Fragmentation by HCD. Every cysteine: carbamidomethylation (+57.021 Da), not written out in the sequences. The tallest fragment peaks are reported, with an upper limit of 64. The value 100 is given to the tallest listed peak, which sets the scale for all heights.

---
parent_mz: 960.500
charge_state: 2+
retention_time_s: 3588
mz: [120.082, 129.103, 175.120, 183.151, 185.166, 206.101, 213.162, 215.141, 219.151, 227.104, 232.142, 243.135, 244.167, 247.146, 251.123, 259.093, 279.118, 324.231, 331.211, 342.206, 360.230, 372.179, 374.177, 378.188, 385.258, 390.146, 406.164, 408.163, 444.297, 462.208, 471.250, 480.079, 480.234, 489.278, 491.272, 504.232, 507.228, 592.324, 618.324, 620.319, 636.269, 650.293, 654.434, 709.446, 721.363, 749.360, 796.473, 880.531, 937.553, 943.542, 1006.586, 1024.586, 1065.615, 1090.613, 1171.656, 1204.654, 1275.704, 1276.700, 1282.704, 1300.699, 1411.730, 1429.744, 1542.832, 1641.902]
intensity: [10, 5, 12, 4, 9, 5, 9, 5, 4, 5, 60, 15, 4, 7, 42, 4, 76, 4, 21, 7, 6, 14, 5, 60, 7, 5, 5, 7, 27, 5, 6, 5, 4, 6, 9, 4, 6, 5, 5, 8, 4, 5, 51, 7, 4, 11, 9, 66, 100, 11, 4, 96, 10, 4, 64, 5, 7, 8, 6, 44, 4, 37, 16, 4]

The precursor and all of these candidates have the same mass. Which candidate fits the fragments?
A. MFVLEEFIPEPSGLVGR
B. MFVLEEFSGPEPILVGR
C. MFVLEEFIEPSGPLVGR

Candidate B.

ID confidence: 90%
Marked peaks:
F immonium	120.082
y1+	175.120
internal VL-CO	185.166
internal VL	213.162
internal LE-CO	215.141
internal FV-CO	219.151
internal PE	227.104
y2+	232.142
internal LE	243.135
internal FV	247.146
a2+	251.123
internal EE	259.093
b2+	279.118
internal PIL	324.231
y3+	331.211
internal VLE	342.206
internal FVL	360.230
internal LEE	372.179
b3+	378.188
internal EEF	406.164
y4+	444.297
internal VLEE	471.250
internal FVLE	489.278
b4+	491.272
a5+	592.324
b5+	620.319
y6+	654.434
a6+	721.363
b6+	749.360
y8+	880.531
y9+	937.553
y10+	1024.586
y11+	1171.656
y12+	1300.699
y13-H2O+	1411.730
y13+	1429.744
y14+	1542.832
y15+	1641.902